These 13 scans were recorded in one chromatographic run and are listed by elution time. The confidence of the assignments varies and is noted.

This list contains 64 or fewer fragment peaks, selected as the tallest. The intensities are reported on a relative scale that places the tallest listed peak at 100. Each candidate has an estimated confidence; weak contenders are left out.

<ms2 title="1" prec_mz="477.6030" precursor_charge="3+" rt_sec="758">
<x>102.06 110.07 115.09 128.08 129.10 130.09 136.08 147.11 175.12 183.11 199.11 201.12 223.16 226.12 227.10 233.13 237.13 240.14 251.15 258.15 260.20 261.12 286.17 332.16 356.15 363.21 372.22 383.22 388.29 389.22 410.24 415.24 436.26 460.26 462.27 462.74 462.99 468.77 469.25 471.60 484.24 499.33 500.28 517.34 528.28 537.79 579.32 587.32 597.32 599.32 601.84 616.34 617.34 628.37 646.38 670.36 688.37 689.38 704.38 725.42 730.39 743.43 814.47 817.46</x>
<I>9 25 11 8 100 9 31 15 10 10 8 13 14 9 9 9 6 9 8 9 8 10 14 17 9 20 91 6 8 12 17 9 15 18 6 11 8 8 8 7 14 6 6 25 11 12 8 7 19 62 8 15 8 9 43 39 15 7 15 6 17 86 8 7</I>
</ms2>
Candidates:
- EVKPYAPEEKLK: 0.99
PTMs: none | Chemical formula: C66H107N15O20 | Intensity explained: 74% | Residues the ladder does not order: E1-V2, P4-Y5
Interpreted peaks: 129.10 (y1-H2O), 372.22 (y6++), 743.43 (y6), 599.32 (b5-H2O), 646.38 (y5), 670.36 (b6-H2O), 136.08 (Y immonium), 517.34 (y4), 363.21 (y6-H2O++), 597.32 (internal PEEKL), 460.26 (internal KPYA), 332.16 (internal PYA), 436.26 (b4-H2O), 147.11 (y1), 688.37 (b6), 484.24 (internal PEEK), 201.12 (a2), 537.79 (y9++), 389.22 (internal KPY), 261.12 (internal PY), 628.37 (y5-H2O), 227.10 (internal PE), 240.14 (internal EK-H2O), 356.15 (internal PEE), 233.13 (internal PY-CO), 258.15 (internal EK), 102.06 (a1), 130.09 (y1-NH3), 388.29 (y3), 814.47 (y7), 199.11 (internal PE-CO), 617.34 (b5), 260.20 (y2), 601.84 (y10++), 471.60 (precursor-H2O+++), 499.33 (y4-H2O), 725.42 (y6-H2O), 500.28 (internal EEKL)

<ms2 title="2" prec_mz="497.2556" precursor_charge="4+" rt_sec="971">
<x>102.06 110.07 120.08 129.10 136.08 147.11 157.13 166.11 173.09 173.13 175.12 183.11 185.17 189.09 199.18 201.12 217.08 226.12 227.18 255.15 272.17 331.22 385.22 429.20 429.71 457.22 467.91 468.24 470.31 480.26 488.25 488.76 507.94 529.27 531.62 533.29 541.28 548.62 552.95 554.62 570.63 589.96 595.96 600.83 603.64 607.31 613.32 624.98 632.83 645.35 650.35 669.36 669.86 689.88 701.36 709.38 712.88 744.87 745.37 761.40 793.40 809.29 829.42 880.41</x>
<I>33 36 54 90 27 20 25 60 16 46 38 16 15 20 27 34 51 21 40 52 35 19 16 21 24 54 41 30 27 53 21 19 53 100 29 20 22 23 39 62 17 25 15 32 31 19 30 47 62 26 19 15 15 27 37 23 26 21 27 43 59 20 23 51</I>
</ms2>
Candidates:
- LSEAPSHGQPIM(ox)IYDRR: 0.99
PTMs: oxidation on M12 | Chemical formula: C85H136N26O27S | Intensity explained: 41% | Residues the ladder does not order: G8-D15
Interpreted peaks: 529.27 (y13+++), 632.83 (y10++), 166.11 (y2++), 793.40 (y13++), 624.98 (y16+++), 173.13 (a2), 761.40 (y13-CH4SO++), 467.91 (y11+++), 552.95 (y14+++), 175.12 (y1), 701.36 (y11++), 110.07 (H immonium), 201.12 (b2), 102.06 (E immonium), 600.83 (y10-CH4SO++), 745.37 (y12++ 13C), 136.08 (Y immonium), 712.88 (y12-CH4SO++), 744.87 (y12++), 331.22 (y2), 183.11 (b2-H2O), 595.96 (y15+++), 669.86 (y11-CH4SO++ 13C), 669.36 (y11-CH4SO++)

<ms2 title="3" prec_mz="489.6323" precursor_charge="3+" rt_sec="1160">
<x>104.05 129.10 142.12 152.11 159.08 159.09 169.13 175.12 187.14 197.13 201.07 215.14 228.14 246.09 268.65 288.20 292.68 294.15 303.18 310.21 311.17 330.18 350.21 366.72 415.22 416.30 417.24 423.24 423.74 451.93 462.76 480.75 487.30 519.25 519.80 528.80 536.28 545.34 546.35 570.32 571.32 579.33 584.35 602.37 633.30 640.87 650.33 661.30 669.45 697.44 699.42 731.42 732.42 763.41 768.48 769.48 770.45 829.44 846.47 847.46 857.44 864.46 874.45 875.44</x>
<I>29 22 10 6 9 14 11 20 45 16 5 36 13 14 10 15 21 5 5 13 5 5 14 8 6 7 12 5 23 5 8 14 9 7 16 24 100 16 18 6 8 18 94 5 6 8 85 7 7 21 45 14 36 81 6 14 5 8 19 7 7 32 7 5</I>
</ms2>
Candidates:
- RITVNLAPADLRK: 0.90
PTMs: none | Chemical formula: C64H115N21O18 | Intensity explained: 21% | Residues the ladder does not order: R1-N5, A9-D10, L11-K13
Interpreted peaks: 584.35 (b5), 699.42 (y6), 129.10 (y1-H2O), 292.68 (b5++), 697.44 (b6), 350.21 (y6++), 416.30 (y3), 669.45 (a6), 768.48 (b7), 770.45 (y7), 602.37 (y5)

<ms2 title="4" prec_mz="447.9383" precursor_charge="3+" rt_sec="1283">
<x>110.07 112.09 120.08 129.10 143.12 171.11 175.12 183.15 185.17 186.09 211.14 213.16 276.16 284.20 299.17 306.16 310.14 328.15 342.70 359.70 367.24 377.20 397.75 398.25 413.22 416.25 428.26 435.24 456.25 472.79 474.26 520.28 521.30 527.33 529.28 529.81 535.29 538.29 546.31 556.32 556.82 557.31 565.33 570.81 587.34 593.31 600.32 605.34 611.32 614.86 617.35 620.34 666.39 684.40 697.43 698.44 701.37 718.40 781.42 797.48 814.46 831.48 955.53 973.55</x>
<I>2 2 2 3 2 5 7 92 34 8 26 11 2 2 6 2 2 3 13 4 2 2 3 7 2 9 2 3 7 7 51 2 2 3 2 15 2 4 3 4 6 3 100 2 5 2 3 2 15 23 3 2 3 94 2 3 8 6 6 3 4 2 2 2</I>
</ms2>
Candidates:
- LVANLLTASGARR: 0.70
- LVANLITASGARR: 0.25
I/L variants: identical fragment masses.
Interpreted peaks, assuming the first: 565.33 (y11++), 185.17 (a2), 614.86 (y12++), 529.81 (y10++), 213.16 (b2), 416.25 (y8++), 701.37 (y7-NH3), 472.79 (y9++), 175.12 (y1), 299.17 (internal ANL), 718.40 (y7), 556.82 (y11-NH3++), 359.70 (y7++), 814.46 (y8-NH3), 556.32 (y11-H2O++), 600.32 (y6-NH3), 546.31 (y5), 617.35 (y6), 831.48 (y8), 529.28 (y5-NH3), 284.20 (b3), 521.30 (y10-NH3++), 112.09 (R-NH3 immonium)

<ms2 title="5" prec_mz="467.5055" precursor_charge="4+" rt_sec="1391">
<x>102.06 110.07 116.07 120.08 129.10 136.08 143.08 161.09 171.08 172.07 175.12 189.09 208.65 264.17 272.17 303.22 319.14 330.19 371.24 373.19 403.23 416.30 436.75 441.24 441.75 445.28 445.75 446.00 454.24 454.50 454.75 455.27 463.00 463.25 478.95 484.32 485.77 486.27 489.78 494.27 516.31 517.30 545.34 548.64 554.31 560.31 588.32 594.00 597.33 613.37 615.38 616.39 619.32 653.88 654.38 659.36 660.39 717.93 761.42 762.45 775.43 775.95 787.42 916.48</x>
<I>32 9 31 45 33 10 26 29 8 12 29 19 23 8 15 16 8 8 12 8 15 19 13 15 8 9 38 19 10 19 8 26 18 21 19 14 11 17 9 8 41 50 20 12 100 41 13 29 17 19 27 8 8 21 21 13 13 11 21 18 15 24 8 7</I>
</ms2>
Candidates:
- STEDKIRYLSEEIKR: 0.99
PTMs: none | Chemical formula: C80H135N23O28 | Intensity explained: 44% | Residues the ladder does not order: R7-L9, S10-E11
Interpreted peaks: 517.30 (y12+++), 560.31 (y13+++), 445.75 (y14++++), 102.06 (E immonium), 175.12 (y1), 594.00 (y14+++), 161.09 (a2), 208.65 (y3++), 463.25 (precursor-NH3++++), 761.42 (y6), 654.38 (y10++ 13C), 653.88 (y10++), 545.34 (y4), 478.95 (y11+++), 189.09 (b2), 446.00 (y14++++ 13C), 416.30 (y3), 463.00 (precursor-H2O++++), 597.33 (y9++), 303.22 (y2), 775.43 (y12++), 717.93 (y11++), 136.08 (Y immonium), 264.17 (y4-H2O++), 171.08 (b2-H2O)
Likely also present: GNFVLVER (2+), giving 172.07 (b2), 319.14 (b3), 403.23 (y3), 516.31 (y4), 615.38 (y5)

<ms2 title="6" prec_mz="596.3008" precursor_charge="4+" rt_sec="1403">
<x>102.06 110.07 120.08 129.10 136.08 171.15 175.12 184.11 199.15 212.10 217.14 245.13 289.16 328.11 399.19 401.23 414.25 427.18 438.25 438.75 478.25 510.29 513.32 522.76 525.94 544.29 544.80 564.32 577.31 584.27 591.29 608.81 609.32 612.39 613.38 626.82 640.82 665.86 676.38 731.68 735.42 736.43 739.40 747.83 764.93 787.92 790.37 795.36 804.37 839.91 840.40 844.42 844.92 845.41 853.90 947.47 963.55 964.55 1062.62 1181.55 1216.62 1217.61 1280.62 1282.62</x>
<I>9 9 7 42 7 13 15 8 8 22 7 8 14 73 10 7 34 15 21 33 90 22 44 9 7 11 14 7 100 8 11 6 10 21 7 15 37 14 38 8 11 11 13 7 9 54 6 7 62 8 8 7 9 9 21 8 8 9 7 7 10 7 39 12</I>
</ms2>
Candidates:
- AKEYM(ox)DKGELVPDDVVVGM(ox)VR: 0.90
PTMs: oxidation on M5 and oxidation on M19 | Chemical formula: C102H168N26O35S2 | Intensity explained: 55% | Residues the ladder does not order: A1-L10, P12-D14, G18-V20
Interpreted peaks: 577.31 (y5), 478.25 (y4), 328.11 (internal PDD), 804.37 (b14++), 513.32 (y5-CH4SO), 1280.62 (b11), 676.38 (y6), 640.82 (b11++), 414.25 (y4-CH4SO), 612.39 (y6-CH4SO), 853.90 (b15++), 427.18 (internal VPDD), 175.12 (y1), 289.16 (y5++), 591.29 (b10++), 1216.62 (b11-CH4SO), 102.06 (E immonium), 1181.55 (b10), 136.08 (Y immonium), 795.36 (b14-H2O++)

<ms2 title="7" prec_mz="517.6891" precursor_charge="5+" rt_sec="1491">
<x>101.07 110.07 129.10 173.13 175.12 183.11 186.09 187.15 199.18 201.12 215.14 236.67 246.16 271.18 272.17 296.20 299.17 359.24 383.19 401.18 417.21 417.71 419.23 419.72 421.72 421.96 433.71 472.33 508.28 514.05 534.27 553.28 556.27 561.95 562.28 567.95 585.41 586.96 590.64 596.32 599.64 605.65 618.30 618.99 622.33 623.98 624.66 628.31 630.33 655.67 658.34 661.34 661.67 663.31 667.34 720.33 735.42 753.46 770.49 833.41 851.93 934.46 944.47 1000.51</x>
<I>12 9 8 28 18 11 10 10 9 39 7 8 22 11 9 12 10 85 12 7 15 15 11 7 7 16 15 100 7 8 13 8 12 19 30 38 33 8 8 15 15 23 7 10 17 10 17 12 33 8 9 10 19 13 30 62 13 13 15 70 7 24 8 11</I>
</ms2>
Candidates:
- REDLNHTGAHKINNTIGQILLAR: 0.99
PTMs: none | Chemical formula: C110H186N38O34 | Intensity explained: 45% | Residues the ladder does not order: R1-D3, L4-N5, G8-N14
Interpreted peaks: 472.33 (y4), 359.24 (y3), 567.95 (b15+++), 585.41 (y5), 667.34 (b18+++), 605.65 (b16+++), 246.16 (y2), 175.12 (y1), 624.66 (b17+++), 433.71 (b7++), 770.49 (y7), 534.27 (b14+++), 753.46 (y7-NH3), 101.07 (Q immonium), 383.19 (b6++), 628.31 (b5), 1000.51 (b18++), 186.09 (internal GQ), 187.15 (internal TI-CO), 299.17 (internal IGQ), 110.07 (H immonium), 236.67 (y4++), 215.14 (internal TI), 401.18 (b3)
Likely also present: VTLGEDFPR (2+), giving 201.12 (b2), 272.17 (y2), 663.31 (y5), 720.33 (y6), 833.41 (y7), 934.46 (y8)

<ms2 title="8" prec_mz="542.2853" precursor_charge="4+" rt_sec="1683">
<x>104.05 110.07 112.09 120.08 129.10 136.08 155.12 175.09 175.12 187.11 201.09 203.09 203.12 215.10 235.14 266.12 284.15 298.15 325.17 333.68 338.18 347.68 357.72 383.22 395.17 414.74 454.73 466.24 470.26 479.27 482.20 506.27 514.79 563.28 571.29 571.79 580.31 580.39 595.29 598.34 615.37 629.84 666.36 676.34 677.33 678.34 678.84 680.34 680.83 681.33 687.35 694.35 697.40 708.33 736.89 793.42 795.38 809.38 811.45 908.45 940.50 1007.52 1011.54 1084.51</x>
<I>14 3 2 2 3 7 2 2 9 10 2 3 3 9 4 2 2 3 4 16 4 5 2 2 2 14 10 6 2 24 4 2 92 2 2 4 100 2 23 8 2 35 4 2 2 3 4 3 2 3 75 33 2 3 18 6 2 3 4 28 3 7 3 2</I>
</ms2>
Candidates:
- LSHQEVVDVMAENVGNLRR: 0.99
PTMs: none | Chemical formula: C90H152N30O30S | Intensity explained: 89% | Residues the ladder does not order: L1-H3, G15-R18
Interpreted peaks: 580.31 (y10++), 514.79 (y9++), 687.35 (y12++), 629.84 (y11++), 694.35 (b6), 908.45 (b8), 479.27 (y8++), 595.29 (b5), 736.89 (y13++), 104.05 (M immonium), 414.74 (y7++), 187.11 (internal VD-CO), 454.73 (b8++), 175.12 (y1), 215.10 (internal VD), 598.34 (y5-NH3), 1007.52 (b9), 793.42 (b7), 466.24 (b4), 347.68 (b6++), 666.36 (a6), 571.79 (y10-NH3++), 811.45 (y7-NH3), 678.84 (y12-NH3++), 482.20 (internal SHQE), 338.18 (b3), 1011.54 (y9-NH3), 298.15 (b5++), 203.09 (internal MA), 940.50 (y8-NH3), 110.07 (H immonium), 266.12 (internal HQ), 615.37 (y5), 201.09 (internal AE), 175.09 (internal MA-CO), 676.34 (b6-H2O), 470.26 (y8-H2O++), 357.72 (y6++), 506.27 (y9-NH3++), 395.17 (internal HQE), 112.09 (R-NH3 immonium)

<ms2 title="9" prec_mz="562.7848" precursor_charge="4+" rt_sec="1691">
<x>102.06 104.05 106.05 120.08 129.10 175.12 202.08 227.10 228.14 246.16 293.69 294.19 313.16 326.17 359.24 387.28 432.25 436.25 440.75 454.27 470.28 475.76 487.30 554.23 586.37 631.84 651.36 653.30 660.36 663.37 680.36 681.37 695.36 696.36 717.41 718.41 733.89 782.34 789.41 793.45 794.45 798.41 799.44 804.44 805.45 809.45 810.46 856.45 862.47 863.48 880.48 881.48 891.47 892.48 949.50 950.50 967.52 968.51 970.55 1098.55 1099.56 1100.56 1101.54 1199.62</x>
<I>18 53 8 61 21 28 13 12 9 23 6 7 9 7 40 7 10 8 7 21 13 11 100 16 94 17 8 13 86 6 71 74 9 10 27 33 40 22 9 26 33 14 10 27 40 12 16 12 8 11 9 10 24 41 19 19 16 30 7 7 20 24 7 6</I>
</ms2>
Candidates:
- KDM(ox)YVEFGGTRTPSFELVR: 0.90
PTMs: oxidation on M3 | Chemical formula: C100H154N26O31S | Intensity explained: 27% | Residues the ladder does not order: K1-Y4, G9-E16, L17-V18
Interpreted peaks: 660.36 (y12++), 120.08 (F immonium), 104.05 (M immonium), 733.89 (y13++), 175.12 (y1), 782.34 (b6), 102.06 (E immonium), 631.84 (y11++), 554.23 (b4), 798.41 (y14++), 653.30 (b5), 227.10 (b2-NH3), 789.41 (y14-H2O++), 651.36 (y12-H2O++), 387.28 (y3)

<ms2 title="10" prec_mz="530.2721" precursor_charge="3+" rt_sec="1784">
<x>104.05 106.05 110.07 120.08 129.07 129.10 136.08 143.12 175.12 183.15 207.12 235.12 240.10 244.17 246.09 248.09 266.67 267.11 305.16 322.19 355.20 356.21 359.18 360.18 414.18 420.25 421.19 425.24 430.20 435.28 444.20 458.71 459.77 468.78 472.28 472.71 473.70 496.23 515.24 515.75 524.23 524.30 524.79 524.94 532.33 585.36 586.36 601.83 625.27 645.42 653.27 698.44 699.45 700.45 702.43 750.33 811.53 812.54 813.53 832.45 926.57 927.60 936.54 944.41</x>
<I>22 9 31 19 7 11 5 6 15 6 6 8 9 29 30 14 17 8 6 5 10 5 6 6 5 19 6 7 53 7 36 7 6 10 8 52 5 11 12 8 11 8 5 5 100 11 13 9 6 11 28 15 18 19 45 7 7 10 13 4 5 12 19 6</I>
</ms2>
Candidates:
- (pyro)-QQFHEPHGLPIFR: 0.99
PTMs: cyclisation to pyroglutamate on the N-terminus | Chemical formula: C75H105N21O18 | Intensity explained: 53% | Residues the ladder does not order: Q1-Q2
Interpreted peaks: 532.33 (y4), 472.71 (b8++), 702.43 (y6), 444.20 (b7++), 110.07 (H immonium), 653.27 (b5), 936.54 (y8), 120.08 (F immonium), 420.25 (y7++), 266.67 (y4++), 175.12 (y1), 524.23 (b4), 496.23 (a4), 468.78 (y8++), 240.10 (b2), 601.83 (y10++), 267.11 (internal HE), 235.12 (internal PH), 750.33 (b6), 435.28 (y3), 207.12 (internal PH-CO), 625.27 (a5), 944.41 (b8), 305.16 (y2-NH3), 414.18 (internal FHE), 322.19 (y2)

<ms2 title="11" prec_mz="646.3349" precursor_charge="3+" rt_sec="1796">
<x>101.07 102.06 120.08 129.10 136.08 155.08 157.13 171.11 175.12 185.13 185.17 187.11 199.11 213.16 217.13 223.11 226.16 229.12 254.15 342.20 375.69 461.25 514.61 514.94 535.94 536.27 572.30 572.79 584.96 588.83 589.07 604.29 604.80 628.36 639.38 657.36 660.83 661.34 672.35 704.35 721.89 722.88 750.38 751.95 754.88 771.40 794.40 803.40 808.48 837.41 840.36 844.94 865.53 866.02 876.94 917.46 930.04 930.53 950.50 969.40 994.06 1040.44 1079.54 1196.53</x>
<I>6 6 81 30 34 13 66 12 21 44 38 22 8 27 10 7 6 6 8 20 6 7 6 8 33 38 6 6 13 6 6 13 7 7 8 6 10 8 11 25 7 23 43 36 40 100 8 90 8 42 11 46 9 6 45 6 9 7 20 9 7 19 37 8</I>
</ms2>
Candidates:
- AIFPTSLIEQEM(ox)TRER: 0.90
PTMs: oxidation on M12 | Chemical formula: C83H137N23O28S | Intensity explained: 54% | Residues the ladder does not order: A1-I2, I8-E15
Interpreted peaks: 771.40 (y13-CH4SO++), 803.40 (y13++), 120.08 (F immonium), 157.13 (a2), 844.94 (y14-CH4SO++), 876.94 (y14++), 185.13 (b2), 754.88 (y12++), 536.27 (y13+++ 13C), 535.94 (y13+++), 704.35 (y11++), 722.88 (y12-CH4SO++), 175.12 (y1), 584.96 (y14+++), 604.29 (y9++), 672.35 (y11-CH4SO++), 660.83 (y10++), 794.40 (y13-H2O++), 101.07 (Q immonium), 102.06 (E immonium)

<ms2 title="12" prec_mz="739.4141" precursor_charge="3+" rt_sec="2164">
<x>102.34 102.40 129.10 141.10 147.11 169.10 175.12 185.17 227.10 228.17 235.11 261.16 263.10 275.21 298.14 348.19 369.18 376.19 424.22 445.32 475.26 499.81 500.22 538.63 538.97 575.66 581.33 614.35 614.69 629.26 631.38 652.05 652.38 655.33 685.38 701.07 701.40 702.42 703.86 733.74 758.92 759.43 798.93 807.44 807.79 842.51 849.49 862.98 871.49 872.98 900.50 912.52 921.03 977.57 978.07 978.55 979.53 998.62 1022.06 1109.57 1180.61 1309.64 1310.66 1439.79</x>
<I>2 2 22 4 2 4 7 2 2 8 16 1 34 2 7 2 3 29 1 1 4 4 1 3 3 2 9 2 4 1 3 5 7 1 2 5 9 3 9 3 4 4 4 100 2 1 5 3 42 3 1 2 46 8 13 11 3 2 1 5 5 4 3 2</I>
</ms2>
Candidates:
- DFIVKPFQQDRLLQAIER: 0.65
- DFIVKPFQQDRILQAIER: 0.35
I/L variants: identical fragment masses.
Interpreted peaks, assuming the first: 807.44 (y13++), 921.03 (y15++), 871.49 (y14++), 263.10 (b2), 376.19 (b3), 235.11 (a2), 978.07 (y16++ 13C), 701.40 (y17+++ 13C), 228.17 (internal VK), 977.57 (y16++), 652.38 (y16+++ 13C), 175.12 (y1), 701.07 (y17+++), 652.05 (y16+++), 475.26 (b4), 798.93 (y13-NH3++), 499.81 (y8++), 759.43 (y12++ 13C), 614.69 (y15+++ 13C), 758.92 (y12++), 862.98 (y14-NH3++), 733.74 (precursor-NH3+++), 912.52 (y15-NH3++), 614.35 (y15+++), 348.19 (a3), 998.62 (y8), 685.38 (y11++), 842.51 (y7), 261.16 (internal FI), 900.50 (b15++)

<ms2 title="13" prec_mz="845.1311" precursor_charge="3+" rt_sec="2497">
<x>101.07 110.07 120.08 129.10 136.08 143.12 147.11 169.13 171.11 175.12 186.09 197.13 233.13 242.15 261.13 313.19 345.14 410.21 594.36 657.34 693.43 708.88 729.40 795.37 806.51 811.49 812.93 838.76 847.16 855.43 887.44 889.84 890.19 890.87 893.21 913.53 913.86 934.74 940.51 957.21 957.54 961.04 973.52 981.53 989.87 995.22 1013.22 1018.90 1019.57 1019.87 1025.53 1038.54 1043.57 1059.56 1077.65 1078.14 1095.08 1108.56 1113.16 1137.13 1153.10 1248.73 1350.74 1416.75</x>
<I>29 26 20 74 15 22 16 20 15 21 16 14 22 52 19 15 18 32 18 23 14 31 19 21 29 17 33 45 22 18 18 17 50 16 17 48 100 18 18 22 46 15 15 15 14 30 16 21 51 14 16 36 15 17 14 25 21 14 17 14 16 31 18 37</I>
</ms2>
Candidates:
- M(ox)LGLNNDIGIDLGTANVLVYVKGK: 0.90
PTMs: oxidation on M1 | Chemical formula: C112H189N29O35S | Intensity explained: 19% | Residues the ladder does not order: M1-L2, G3-I8, G9-L12, G13-V17, Y20-G23
Interpreted peaks: 129.10 (y1-H2O), 1248.73 (y12), 806.51 (y7), 233.13 (a2), 261.13 (b2), 887.44 (b8), 594.36 (y5), 147.11 (y1), 1043.57 (y20-NH3++), 136.08 (Y immonium), 693.43 (y6), 1137.13 (y22++), 197.13 (b2-CH4SO)

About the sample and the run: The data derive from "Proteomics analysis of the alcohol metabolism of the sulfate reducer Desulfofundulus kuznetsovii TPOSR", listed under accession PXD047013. Derived from Desulfofundulus sp. TPOSR. The digestion used trypsin. MS instrument: Orbitrap Exploris 480 | fragmentation: HCD.